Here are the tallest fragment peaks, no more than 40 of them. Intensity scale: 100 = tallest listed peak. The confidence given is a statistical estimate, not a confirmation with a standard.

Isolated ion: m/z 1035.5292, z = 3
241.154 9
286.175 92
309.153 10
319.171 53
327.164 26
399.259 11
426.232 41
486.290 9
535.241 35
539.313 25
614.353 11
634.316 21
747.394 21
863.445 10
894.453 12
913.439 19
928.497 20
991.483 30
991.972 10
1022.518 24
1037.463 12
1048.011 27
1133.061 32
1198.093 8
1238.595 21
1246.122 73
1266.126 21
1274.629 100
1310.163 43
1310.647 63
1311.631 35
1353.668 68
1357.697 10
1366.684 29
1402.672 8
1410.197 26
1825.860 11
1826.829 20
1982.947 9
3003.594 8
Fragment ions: 319.171: y3, 535.241: y5, 634.316: y6, 747.394: y7, 894.453: y8, 1022.518: y9, 1238.595: y11, 1366.684: y12, 1825.860: y16, 913.439: y16(2+), 991.483: y18(2+), 1048.011: y19(2+), 1133.061: y21(2+), 1246.122: y23(2+), 1274.629: y24(2+), 1310.163: y25(2+), 1353.668: y26(2+), 1410.197: y27(2+), 286.175: b3, 399.259: b4, 486.290: b5, 614.353: b7, 309.153: y6-17(2+), 1266.126: y24-17(2+), 539.313: b6-18
ID: SVVLSAGPEGLLGVEQSDKTDQFLVTDSGR 0.99
Molecular formula: C133H218N36O49
Theoretical neutral mass: 3103.5673 Da
Share of listed intensity explained: 74%
Source protein: Nucleolar protein 11 (NOL11, Q9H8H0)
Position in protein: 12-41
Taxon: Homo sapiens
Neutral mass: 3103.566 Da
Residues the ladder does not order: S1-V3, P8-E9, G10-L11, G13-V14, E15-D18, T20-D21, T26-D27, S28-R30

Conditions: The sample under study is from Homo sapiens. Experimental condition: strain: K562; treatment: none (nuclear proteome); extract: nuclear extract, FASP digest; method: label-free, UPS2 spike-in. Which fragmentation method? HCD.